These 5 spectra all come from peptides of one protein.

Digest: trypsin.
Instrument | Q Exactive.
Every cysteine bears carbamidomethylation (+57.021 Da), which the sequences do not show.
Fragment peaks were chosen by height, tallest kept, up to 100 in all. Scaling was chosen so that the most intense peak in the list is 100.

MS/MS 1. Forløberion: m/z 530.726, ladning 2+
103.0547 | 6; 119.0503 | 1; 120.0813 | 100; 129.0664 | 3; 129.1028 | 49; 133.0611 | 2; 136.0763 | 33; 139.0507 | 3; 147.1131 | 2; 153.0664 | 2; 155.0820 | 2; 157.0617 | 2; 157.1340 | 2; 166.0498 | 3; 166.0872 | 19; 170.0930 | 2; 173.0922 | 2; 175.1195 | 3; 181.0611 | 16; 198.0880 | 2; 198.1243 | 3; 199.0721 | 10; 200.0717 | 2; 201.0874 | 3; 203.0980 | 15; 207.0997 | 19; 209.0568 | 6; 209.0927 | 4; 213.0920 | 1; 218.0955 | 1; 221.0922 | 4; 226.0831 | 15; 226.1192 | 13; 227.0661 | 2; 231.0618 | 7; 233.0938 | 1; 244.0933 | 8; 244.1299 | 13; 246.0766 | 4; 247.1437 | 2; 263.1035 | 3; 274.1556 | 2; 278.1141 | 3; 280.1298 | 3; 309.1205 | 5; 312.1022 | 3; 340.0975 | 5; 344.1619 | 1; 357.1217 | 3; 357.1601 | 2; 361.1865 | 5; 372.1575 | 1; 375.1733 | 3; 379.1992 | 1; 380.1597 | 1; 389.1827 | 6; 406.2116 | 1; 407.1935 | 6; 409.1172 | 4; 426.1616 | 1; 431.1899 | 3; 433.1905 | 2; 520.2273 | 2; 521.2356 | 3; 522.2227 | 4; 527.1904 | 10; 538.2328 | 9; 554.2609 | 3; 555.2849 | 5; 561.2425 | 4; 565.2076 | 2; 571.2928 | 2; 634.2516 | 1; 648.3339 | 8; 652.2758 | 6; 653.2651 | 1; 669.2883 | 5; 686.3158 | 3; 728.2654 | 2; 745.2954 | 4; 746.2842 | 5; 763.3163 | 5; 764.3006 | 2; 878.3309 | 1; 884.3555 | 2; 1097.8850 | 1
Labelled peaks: imm. F 120.0813, imm. Y 136.0763, y1 166.0872, b2-H2O 226.0831, b2-NH3 227.0661, b2 244.0933, y2-NH3 263.1035, y2 280.1298, b3-H2O 357.1217, int. MDK 375.1733, int. KYN 406.2116, int. DKY 407.1935, int. DKYN 521.2356, int. MDKY 538.2328, y4-NH3 554.2609, y4 571.2928, y5-NH3 669.2883, y5 686.3158, b6-H2O 763.3163, b6-NH3 764.3006, b7-NH3 878.3309
Peptide: ENMDKYNF
Estimated confidence: 95%

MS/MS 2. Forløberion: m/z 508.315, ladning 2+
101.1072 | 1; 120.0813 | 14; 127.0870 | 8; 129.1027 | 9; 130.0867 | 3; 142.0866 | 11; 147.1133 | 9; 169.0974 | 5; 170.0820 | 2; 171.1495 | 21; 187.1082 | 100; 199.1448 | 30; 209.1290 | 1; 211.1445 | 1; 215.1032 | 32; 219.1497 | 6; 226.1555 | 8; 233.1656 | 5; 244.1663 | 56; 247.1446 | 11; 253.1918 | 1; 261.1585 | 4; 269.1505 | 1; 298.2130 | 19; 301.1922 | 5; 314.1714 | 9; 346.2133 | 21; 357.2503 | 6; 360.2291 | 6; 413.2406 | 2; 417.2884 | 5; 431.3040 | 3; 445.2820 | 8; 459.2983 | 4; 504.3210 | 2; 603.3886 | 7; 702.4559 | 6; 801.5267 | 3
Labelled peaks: imm. K 101.1072, imm. F 120.0813, y1-H2O 129.1027, y1-NH3 130.0867, y1 147.1133, int. VV-CO 171.1495, a2 187.1082, int. VV 199.1448, int. IP 211.1445, b2 215.1032, int. VF-CO 219.1497, y2-H2O 226.1555, int. FI-CO 233.1656, y2 244.1663, int. VF 247.1446, int. FI 261.1585, int. VVV 298.2130, b3 314.1714, int. VVF 346.2133, y3 357.2503, int. VFI 360.2291, b4 413.2406, int. VVVF 445.2820, int. VVFI 459.2983, y4 504.3210, y5 603.3886, y6 702.4559, y7 801.5267
Peptide: DVVVVFIPK
Estimated confidence: 99%

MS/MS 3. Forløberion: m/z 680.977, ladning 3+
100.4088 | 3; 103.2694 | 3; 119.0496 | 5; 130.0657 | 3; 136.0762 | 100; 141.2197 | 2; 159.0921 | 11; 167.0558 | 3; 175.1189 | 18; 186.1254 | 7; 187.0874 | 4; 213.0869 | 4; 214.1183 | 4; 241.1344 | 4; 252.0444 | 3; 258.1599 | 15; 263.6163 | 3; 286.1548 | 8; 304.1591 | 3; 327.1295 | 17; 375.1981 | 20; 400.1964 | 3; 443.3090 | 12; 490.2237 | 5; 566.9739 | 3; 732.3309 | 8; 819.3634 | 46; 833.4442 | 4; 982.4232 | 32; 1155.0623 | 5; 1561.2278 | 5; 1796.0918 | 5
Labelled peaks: imm. Y 136.0762, imm. W 159.0921, y1 175.1189, int. VN-CO 186.1254, int. PD 213.0869, int. VN 214.1183, a2 258.1599, b2 286.1548, y2 304.1591, int. PDN 327.1295, y3 375.1981, b3 400.1964, y4 490.2237, y6 732.3309, y7 819.3634, y8 982.4232
Peptide: WVNVAPDNYYSNQDAER
Estimated confidence: 99%

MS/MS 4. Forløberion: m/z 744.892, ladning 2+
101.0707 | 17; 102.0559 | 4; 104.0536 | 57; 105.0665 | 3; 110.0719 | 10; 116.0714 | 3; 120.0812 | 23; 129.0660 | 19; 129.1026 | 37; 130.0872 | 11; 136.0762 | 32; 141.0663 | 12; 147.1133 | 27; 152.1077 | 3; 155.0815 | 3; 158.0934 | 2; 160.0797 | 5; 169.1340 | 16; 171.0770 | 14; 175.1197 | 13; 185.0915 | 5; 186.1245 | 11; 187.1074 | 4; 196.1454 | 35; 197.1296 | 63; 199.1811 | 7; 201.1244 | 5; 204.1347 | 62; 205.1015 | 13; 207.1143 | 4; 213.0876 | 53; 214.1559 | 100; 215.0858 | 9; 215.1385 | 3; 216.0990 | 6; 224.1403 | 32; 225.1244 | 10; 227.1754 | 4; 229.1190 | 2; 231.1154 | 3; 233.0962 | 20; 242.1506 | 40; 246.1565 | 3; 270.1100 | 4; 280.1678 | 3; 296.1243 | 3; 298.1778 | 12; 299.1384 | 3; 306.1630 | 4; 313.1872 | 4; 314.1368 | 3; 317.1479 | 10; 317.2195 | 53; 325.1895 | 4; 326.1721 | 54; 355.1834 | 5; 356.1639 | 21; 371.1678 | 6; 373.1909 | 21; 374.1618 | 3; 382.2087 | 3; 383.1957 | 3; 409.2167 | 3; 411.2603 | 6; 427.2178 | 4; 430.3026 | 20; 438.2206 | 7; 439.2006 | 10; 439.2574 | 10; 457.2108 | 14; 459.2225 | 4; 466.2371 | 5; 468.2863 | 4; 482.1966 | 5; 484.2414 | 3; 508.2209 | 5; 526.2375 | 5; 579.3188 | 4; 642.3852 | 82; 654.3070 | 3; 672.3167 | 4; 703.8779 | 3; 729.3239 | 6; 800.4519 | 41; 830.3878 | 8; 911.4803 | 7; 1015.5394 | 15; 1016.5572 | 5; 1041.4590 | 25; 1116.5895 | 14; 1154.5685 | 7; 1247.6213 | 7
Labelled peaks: a1 101.0707, imm. M 104.0536, y1-H2O 129.1026, y1-NH3 130.0872, y1 147.1133, int. PD-CO 185.0915, y2-H2O 186.1245, y2-NH3 187.1074, int. IL-CO 199.1811, int. DI-CO 201.1244, y2 204.1347, int. MT-CO 205.1015, int. PD 213.0876, a2 214.1559, int. MT-H2O 215.0858, int. SQ 216.0990, b2-H2O 224.1403, b2-NH3 225.1244, int. IL 227.1754, int. DI 229.1190, int. MT 233.0962, b2 242.1506, int. TPD-H2O 296.1243, int. TPD 314.1368, int. TSQ 317.1479, y3 317.2195, int. PDI 326.1721, b3-H2O 355.1834, b3-NH3 356.1639, b3 373.1909, int. TPDI 427.2178, y4 430.3026, int. PDIL 439.2574, b4-NH3 457.2108, y6 642.3852, b7-NH3 729.3239, y8 800.4519, y9-NH3 911.4803, y10 1015.5394, b10-H2O 1041.4590, y11 1116.5895, y12 1247.6213
Peptide: QLMTSQGTPDILGK
Estimated confidence: 99%

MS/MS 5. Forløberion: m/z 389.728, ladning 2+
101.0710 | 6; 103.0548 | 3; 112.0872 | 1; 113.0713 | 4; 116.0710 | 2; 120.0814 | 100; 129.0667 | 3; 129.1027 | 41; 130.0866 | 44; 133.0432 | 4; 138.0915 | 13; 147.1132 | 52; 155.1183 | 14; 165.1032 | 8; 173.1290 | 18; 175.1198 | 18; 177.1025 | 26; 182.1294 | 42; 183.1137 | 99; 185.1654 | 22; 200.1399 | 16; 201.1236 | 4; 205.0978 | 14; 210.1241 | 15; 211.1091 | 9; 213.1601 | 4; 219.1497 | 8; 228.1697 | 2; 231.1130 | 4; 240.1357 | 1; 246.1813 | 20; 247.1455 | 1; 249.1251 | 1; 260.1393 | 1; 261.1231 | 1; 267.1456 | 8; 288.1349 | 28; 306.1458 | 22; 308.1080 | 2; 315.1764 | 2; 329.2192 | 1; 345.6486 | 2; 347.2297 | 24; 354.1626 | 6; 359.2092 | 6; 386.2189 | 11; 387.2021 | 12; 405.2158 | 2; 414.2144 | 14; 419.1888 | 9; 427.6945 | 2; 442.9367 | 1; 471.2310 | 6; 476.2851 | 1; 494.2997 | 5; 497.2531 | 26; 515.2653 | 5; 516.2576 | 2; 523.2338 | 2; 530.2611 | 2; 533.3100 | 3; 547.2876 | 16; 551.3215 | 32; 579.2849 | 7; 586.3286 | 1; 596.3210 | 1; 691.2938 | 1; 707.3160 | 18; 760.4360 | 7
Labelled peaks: a1 101.0710, imm. F 120.0814, y1-H2O 129.1027, y1-NH3 130.0866, y1 147.1132, a2 200.1399, b2-H2O 210.1241, b2-NH3 211.1091, y2-H2O 228.1697, y2 246.1813, b3-H2O 267.1456, int. GFT-H2O 288.1349, int. GFT 306.1458, y3-H2O 329.2192, y3 347.2297, int. VGFT 405.2158, b4-H2O 414.2144, y4-H2O 476.2851, y4 494.2997, b5-H2O 515.2653, y5-H2O 533.3100, y5 551.3215
Peptide: QVGFTVK
Estimated confidence: 99%

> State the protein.
Periplasmic binding protein domain-containing protein (HMPREF9195_00529, A0AA87NTS4, Treponema medium).

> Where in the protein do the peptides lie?
DVVVVFIPK (34-42), QVGFTVK (62-68), QLMTSQGTPDILGK (132-145), WVNVAPDNYYSNQDAER (199-215), ENMDKYNF (352-359).

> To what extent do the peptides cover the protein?
Residues covered: 55; residues in the protein: 359; coverage: 15%.